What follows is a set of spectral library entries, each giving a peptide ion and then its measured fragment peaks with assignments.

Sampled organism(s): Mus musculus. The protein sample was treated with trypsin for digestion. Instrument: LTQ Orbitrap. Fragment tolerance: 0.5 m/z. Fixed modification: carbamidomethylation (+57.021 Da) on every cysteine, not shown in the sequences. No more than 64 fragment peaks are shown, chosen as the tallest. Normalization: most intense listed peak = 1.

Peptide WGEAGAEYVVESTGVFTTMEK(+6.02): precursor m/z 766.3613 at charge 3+
244.27   0.032 (b2)
262.35   0.032
294.00   0.067
413.26   0.036 (y3)
427.82   0.031
431.39   0.037
491.28   0.031
514.27   0.107 (y4)
580.61   0.027
583.15   0.034
593.23   0.043
595.64   0.046
614.34   0.049
622.99   0.040
628.81   0.042
667.70   0.053
669.95   0.061
672.18   0.046
681.41   0.170 (b13-H2O++)
693.19   0.039
694.01   0.073
701.46   0.032 (b7)
709.71   0.115 (b14-H2O++)
710.33   0.076
717.20   0.059
722.16   0.030
723.24   0.040
731.54   0.038
740.14   0.031
744.59   0.032
747.48   0.031
748.47   0.247
749.31   0.132
750.54   0.070
754.34   1.000
757.17   0.177
757.91   0.073
801.42   0.035
861.32   0.032 (y7)
877.88   0.045
892.64   0.115 (b17++)
894.49   0.027
901.47   0.028
904.01   0.034
918.44   0.165 (y8)
919.35   0.046 (y8 13C)
934.99   0.038
939.92   0.046
947.98   0.040
953.99   0.044
963.68   0.043
968.57   0.031
981.20   0.030
999.51   0.093 (b19-H2O++)
1019.19   0.035
1062.02   0.058
1063.48   0.030
1083.49   0.040
1106.62   0.052 (y10)
1120.20   0.044
1191.41   0.059 (b11)
1214.82   0.029
1219.57   0.036
1385.71   0.034
Confidence in the match: 0.99

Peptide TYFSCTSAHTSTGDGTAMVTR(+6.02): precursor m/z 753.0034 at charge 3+
237.10   0.089 (a2)
265.02   0.065
381.36   0.053
499.05   0.065 (b4)
507.63   0.053 (y10++)
512.27   0.129 (y4)
583.30   0.142 (y5)
613.26   0.055 (b11-H2O++)
622.34   0.101 (b11++)
645.42   0.050
653.30   0.051
654.68   0.056
659.18   0.188 (b5)
663.70   0.077 (b12-H2O++)
664.72   0.071
672.73   0.096 (b12++)
680.51   0.071
681.47   0.113
683.45   0.054
684.38   0.055 (y6)
699.47   0.047
704.80   0.053
708.05   0.139
716.68   0.102
717.52   0.099
722.41   0.073
723.35   0.069
726.68   0.070
728.54   0.054
729.51   0.053
730.60   0.065
731.66   0.050
732.68   0.062
734.33   0.246
735.22   0.464
737.88   0.131
740.30   0.311 (y15-H2O++)
741.14   1.000 (y7)
742.16   0.085
743.59   0.064
800.07   0.106 (y16++)
820.24   0.054
828.99   0.086 (b16-H2O++ or b7-H2O)
837.96   0.161 (b16++)
855.43   0.083
856.57   0.087
864.25   0.090 (b17-H2O++)
864.99   0.073
873.53   0.115 (b17++)
880.13   0.063
913.22   0.146 (y9)
914.39   0.115
923.50   0.258 (y18++)
938.92   0.102 (b18++)
978.42   0.051
979.34   0.134 (b19-H2O++)
988.16   0.435 (b19++)
989.11   0.070
995.84   0.108
996.82   0.764 (y19++)
997.53   0.229
1014.24   0.149 (y10)
1039.07   0.096 (b20++)
1243.51   0.049 (b11)
Confidence in the match: 0.99

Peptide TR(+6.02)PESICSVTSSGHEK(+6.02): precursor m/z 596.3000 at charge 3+
286.24   0.029
324.25   0.040
376.21   0.038
397.15   0.057
404.23   0.031
409.68   0.138
410.40   0.041
414.54   0.041
422.17   1.000
423.35   0.049
458.46   0.030
465.24   0.052
469.31   0.053
485.07   0.076
502.73   0.260 (b14+++ or y14-H2O+++)
503.51   0.053
509.88   0.158 (b9-H2O++)
518.78   0.074 (b9++)
523.84   0.030
541.95   0.032
547.98   0.031
549.07   0.065
551.09   0.052
559.89   0.272
561.09   0.029
563.34   0.090 (y5)
567.06   0.076
569.25   0.118 (b10++)
570.71   0.033
571.98   0.029
572.99   0.054
577.72   0.118
578.45   0.058
580.46   0.061
581.25   0.125
583.04   0.040
583.95   0.142
587.08   0.196
624.22   0.037
646.84   0.030
650.31   0.085 (y6)
681.24   0.239
682.26   0.035
690.38   0.073 (b6)
733.28   0.036
734.41   0.037
750.16   0.038
751.35   0.222 (y7)
752.32   0.043 (y7 13C)
753.21   0.040
762.22   0.050
769.22   0.627
770.22   0.117
800.36   0.074
818.29   0.139 (b15++)
819.33   0.027
850.46   0.065
904.21   0.046
906.26   0.033
919.76   0.027
929.29   0.065
937.40   0.060
1045.46   0.031
1097.14   0.029
Confidence in the match: 0.99